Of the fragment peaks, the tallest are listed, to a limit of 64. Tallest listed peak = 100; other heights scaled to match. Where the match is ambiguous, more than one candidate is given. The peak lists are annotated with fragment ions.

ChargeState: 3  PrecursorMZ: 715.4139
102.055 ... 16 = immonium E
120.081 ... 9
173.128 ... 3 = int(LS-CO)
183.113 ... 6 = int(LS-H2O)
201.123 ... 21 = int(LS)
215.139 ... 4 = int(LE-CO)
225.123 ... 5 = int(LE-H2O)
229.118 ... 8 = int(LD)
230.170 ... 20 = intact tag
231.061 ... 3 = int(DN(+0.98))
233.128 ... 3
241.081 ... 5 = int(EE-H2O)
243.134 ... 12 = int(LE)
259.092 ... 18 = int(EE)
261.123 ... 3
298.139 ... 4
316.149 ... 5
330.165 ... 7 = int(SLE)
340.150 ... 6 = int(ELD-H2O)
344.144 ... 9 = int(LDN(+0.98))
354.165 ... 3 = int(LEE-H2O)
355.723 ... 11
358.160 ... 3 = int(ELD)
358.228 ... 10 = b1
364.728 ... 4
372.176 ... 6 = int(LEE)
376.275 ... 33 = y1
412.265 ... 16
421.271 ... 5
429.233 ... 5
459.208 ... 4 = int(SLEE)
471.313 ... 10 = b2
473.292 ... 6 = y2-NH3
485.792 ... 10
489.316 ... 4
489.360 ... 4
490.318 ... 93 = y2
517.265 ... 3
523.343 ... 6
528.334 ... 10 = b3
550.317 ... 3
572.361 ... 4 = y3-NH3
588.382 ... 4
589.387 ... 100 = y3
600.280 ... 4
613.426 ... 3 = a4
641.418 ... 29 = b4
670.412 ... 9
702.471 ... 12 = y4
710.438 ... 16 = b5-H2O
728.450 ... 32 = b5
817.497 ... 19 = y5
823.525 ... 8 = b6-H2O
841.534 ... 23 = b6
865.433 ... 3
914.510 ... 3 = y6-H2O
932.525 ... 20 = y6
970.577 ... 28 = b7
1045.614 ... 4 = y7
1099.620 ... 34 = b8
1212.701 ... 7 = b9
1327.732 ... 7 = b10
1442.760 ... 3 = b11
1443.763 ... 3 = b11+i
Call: (+229.16)-QLGLSLEELDN(+0.98)LVNK(+229.16) - 99%
Modifications: a TMT 6/10/11-plex tag on the N-terminus, deamidation on N11 and a TMT 6/10/11-plex tag on K15
Chemical formula: C89[13C]8H164N20[15N]2O31
Calculated monoisotopic mass: 2143.2142 Da
Error: +2.6 ppm
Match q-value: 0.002
Neutral mass: 2143.220 Da

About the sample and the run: This one is from Oceanidesulfovibrio marinus. Experimental condition: run type: fraction series; strain: CS1; material: cells. The enzyme used for digestion was trypsin. Setup: Q Exactive Plus, HCD.